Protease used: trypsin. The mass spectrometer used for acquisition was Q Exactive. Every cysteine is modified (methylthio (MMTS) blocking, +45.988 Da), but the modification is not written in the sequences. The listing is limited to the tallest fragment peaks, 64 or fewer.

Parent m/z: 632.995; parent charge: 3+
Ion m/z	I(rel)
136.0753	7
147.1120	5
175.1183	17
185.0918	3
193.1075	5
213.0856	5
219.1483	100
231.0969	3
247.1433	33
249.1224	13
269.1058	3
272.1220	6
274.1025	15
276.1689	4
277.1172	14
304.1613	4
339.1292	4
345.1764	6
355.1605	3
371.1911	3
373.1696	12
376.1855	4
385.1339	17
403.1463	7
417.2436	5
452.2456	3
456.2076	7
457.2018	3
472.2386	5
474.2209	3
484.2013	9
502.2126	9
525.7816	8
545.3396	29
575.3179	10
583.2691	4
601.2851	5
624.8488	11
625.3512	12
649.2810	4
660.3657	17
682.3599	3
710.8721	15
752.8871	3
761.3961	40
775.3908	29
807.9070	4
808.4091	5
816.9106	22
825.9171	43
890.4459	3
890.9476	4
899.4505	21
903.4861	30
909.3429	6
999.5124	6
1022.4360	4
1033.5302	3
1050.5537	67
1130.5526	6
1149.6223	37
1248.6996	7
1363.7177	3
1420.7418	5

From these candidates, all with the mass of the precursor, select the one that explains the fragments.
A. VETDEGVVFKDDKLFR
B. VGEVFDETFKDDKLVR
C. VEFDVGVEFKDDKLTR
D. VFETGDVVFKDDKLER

Answer: D
The b and y ions that match come to 2 for A, 2 for B, 5 for C and 24 for D.

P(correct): 99%
Fragment matches: 175.1183 [y1 +R] | 304.1613 [y2 +E] | 417.2436 [y3 +L] | 545.3396 [y4 +K] | 660.3657 [y5 +D] | 775.3908 [y6 +D] | 903.4861 [y7 +K] | 452.2456 [y7^2+] | 1050.5537 [y8 +F] | 525.7816 [y8^2+] | 1149.6223 [y9 +V] | 575.3179 [y9^2+] | 1248.6996 [y10 +V] | 624.8488 [y10^2+] | 1363.7177 [y11 +D] | 682.3599 [y11^2+] | 1420.7418 [y12 +G] | 710.8721 [y12^2+] | 761.3961 [y13^2+ +T] | 825.9171 [y14^2+ +E] | 899.4505 [y15^2+ +F] | 247.1433 [b2 +VF] | 376.1855 [b3 +E] | 649.2810 [b6 +TGD] | 1033.5302 [y8-17] | 752.8871 [y13-17^2+] | 816.9106 [y14-18^2+] | 890.4459 [y15-18^2+] | 219.1483 [a2] | 213.0856 [internal ET-18] | 231.0969 [internal ET] | 249.1224 [internal FE-28] | 272.1220 [internal GDV] | 274.1025 [internal TGD] | 276.1689 [internal FK] | 277.1172 [internal FE] | 371.1911 [internal GDVV] | 373.1696 [internal TGDV] | 403.1463 [internal ETGD] | 472.2386 [internal DDKL] | 625.3512 [y10^2+ 13C] | 890.9476 [y15-18^2+ 13C]